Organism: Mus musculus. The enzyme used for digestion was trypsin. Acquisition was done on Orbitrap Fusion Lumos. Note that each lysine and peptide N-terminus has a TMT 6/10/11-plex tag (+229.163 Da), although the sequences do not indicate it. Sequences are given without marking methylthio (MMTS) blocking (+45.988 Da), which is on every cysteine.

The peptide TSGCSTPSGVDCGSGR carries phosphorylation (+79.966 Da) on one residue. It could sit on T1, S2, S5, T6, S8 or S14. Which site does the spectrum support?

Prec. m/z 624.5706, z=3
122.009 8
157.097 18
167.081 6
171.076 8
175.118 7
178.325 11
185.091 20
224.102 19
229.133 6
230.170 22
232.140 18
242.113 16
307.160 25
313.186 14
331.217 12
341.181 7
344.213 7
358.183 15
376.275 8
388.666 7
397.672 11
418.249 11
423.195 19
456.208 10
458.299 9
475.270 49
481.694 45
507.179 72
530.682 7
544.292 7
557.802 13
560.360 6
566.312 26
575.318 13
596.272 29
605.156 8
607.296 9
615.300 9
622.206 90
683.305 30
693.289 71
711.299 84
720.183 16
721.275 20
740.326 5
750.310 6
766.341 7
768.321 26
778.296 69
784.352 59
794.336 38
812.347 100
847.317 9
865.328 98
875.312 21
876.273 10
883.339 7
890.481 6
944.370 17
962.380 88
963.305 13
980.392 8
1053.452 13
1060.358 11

The fragment evidence, y6 at 720.183, y8 at 876.273 and b9 at 1053.452, agrees with S14 but not with S8. S14, not T6, is consistent with y6 at 720.183, b6 at 812.347 and b9 at 1053.452. On the basis of b5 at 711.299, y6 at 720.183 and b6 at 812.347, the site that fits is S14, not S5. Modified at S14: TSGCSTPSGVDCGS(+79.97)GR.

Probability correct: 0.99
Explained peaks: 175.118 (y1 +R), 232.140 (y2 +G), 605.156 (y5 +CGS(+79.97)), 720.183 (y6 +D), 876.273 (y8 +GV), 963.305 (y9 +S), 1060.358 (y10 +P), 530.682 (y10^2), 331.217 (b1 +T), 418.249 (b2 +S), 475.270 (b3 +G), 711.299 (b5 +CS), 812.347 (b6 +T), 1053.452 (b9 +PSG), 358.183 (y4-98), 507.179 (y5-98), 622.206 (y6-98), 721.275 (y7-98), 778.296 (y8-98), 865.328 (y9-98), 962.380 (y10-98), 481.694 (y10-98^2), 693.289 (b5-18), 794.336 (b6-18), 683.305 (a5), 784.352 (a6), 157.097 (internal-GV), 167.081 (internal-PS-18), 185.091 (internal-PS), 224.102 (internal-PSG-18), 242.113 (internal-PSG), 341.181 (internal-PSGV), 456.208 (internal-PSGVD), 230.170 (cleaved tag)